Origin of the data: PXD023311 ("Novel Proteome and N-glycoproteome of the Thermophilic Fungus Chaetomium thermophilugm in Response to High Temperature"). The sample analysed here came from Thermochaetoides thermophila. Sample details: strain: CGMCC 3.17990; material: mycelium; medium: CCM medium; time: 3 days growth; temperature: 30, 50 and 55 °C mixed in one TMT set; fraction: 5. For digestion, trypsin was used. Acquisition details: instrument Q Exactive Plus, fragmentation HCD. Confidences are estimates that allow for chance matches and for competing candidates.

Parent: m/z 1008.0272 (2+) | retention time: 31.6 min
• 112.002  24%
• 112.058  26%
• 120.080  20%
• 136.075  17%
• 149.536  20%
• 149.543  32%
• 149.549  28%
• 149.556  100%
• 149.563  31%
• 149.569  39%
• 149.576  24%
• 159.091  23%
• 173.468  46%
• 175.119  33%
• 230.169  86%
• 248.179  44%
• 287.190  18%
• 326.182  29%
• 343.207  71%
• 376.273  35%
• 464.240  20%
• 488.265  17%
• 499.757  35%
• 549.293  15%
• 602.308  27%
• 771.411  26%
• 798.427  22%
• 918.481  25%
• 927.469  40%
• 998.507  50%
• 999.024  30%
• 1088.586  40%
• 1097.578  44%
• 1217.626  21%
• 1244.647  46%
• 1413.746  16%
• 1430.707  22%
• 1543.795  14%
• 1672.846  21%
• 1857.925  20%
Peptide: (tmt)-GSGGGGPVEAVFWIEPAR, almost certain, 99%
Molecular formula: C89[13C]4H140N23[15N]O26; Theoretical neutral mass: 2014.0475 Da; Precursor error: -3.8 ppm; Explained intensity: 55%; Species: Chaetomium thermophilum; Precursor neutral mass: 2014.040 Da; Order not shown by the fragments: S2-G4, P7-V8, W13-I14, P16-A17
Fragment assignments: y1 = 175.119, y3 = 343.207, y6 = 771.411, y7 = 918.481, y9 = 1088.586, y10 = 1217.626, y12 = 1413.746, b1 = 287.190, b4 = 488.265, b6 = 602.308, b8 = 798.427, b9 = 927.469, b10 = 998.507, b11 = 1097.578, b12 = 1244.647, b14 = 1543.795, b15 = 1672.846, y3-NH3 = 326.182, prec-H2O 2+ = 999.024, imm. F = 120.080, imm. W = 159.091, cleaved tag = 230.169